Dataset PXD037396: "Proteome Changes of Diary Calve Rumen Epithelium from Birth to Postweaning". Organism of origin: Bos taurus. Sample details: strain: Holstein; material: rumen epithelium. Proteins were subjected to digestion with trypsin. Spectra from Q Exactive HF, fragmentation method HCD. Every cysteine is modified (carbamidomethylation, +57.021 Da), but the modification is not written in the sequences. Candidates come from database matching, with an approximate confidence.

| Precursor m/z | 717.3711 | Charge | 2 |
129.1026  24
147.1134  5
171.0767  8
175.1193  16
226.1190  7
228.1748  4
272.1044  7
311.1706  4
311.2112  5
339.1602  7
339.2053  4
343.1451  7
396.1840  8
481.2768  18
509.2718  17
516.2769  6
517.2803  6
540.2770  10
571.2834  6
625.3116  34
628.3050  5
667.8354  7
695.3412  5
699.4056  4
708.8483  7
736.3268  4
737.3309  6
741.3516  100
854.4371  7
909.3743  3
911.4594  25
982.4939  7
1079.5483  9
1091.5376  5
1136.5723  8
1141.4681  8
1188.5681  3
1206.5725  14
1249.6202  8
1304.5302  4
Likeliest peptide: VKN(deam)GGQETIEMVK - probable, 85%; else something else - unlikely, 15%
Modified residues: deamidation on N3
Elemental formula: C60H104N16O22S
Theoretical neutral mass: 1432.7232 Da
Mass error: +3.1 ppm
Intensity explained: 21%
Bond coverage: 5 of 12
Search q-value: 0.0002
From protein: Desmocollin-2 (DSC2, P33545)
Protein's organism: Bos taurus
Peak labels: b9-NH3 at 911.4594, y1-H2O at 129.1026, y11 at 1206.5725, y12(2+) at 667.8354, precursor-NH3(2+) at 708.8483, y1 at 147.1134, y10 at 1091.5376, b2 at 228.1748, b11 at 1188.5681